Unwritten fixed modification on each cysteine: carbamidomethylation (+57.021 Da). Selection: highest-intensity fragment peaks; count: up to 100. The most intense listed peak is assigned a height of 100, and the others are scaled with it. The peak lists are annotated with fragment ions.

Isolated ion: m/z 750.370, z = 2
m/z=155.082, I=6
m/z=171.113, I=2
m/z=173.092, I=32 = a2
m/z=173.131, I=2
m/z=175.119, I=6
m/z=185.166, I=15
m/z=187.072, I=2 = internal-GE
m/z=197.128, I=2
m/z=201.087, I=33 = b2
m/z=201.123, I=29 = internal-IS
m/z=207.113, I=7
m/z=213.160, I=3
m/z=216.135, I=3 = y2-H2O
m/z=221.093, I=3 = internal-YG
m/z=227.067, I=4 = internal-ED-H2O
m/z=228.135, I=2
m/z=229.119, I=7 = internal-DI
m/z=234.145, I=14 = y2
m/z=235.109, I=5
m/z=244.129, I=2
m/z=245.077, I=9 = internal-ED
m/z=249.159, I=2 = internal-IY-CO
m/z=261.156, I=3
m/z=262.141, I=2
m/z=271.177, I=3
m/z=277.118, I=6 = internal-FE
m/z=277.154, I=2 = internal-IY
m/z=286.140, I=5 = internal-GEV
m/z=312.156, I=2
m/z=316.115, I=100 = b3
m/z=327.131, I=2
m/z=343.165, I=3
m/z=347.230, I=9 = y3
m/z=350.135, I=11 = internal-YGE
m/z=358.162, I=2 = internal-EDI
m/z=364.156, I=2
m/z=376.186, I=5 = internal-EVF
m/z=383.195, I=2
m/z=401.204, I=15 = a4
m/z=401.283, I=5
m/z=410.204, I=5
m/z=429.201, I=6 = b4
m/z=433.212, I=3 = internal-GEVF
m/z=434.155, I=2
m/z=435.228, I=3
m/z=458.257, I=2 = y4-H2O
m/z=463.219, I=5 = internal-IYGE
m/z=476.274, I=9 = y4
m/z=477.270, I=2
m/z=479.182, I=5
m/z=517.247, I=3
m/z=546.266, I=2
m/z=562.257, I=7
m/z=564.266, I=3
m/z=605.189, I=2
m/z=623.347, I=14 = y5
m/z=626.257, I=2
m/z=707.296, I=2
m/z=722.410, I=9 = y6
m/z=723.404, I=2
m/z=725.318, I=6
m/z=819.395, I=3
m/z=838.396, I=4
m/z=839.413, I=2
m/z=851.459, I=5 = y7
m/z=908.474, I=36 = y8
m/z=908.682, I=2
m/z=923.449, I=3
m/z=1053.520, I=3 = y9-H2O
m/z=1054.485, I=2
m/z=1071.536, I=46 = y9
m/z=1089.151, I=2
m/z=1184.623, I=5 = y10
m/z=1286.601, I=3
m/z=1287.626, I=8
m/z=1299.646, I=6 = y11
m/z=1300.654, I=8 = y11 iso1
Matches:
- AEDIYGEVFEISK - 99%
Molecular formula: C68H102N14O24 | Monoisotopic mass: 1498.7191 Da | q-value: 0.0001 | Measured neutral mass: 1498.725 Da | Order taken from the database: A1-E2, S12-K13

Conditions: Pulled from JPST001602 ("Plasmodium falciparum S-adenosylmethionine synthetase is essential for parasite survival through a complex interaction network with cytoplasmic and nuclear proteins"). Sample details: organism: Plasmodium falciparum; strain: NF54; extract: streptavidin pull-down of biotinylated proteins; method: nanoLC-MS/MS Orbitrap Exploris 480 DDA positive mode. Proteolysis was carried out with trypsin. Fragmentation = HCD.